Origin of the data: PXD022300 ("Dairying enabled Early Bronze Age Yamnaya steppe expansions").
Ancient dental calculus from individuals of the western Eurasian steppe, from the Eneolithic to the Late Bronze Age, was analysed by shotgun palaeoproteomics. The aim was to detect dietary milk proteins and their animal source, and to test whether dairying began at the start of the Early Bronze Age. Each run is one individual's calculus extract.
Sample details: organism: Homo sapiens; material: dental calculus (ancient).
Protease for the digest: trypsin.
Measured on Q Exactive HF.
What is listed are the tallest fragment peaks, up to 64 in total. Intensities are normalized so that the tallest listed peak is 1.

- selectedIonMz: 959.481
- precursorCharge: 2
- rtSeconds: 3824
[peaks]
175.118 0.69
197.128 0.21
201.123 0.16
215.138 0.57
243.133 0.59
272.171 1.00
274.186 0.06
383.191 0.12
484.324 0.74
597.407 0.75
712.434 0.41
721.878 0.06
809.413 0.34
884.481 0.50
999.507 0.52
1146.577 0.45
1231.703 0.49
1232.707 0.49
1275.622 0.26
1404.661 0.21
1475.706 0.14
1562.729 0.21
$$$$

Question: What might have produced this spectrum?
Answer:
#1 EILSAQ(deam)EFDGDN(deam)LPIVR [0.99]

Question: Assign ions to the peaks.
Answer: [(175.118, "y1"), (201.123, "internal-LS"), (215.138, "a2"), (243.133, "b2"), (274.186, "y2"), (484.324, "y4"), (597.407, "y5"), (712.434, "y6"), (884.481, "y8"), (999.507, "y9"), (1146.577, "y10"), (1275.622, "y11"), (1404.661, "y12"), (1475.706, "y13"), (1562.729, "y14")]

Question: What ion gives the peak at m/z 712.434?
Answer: You are looking at y6 at m/z 712.434, which corresponds to the last 6 residues (NLPIVR), charge 1+.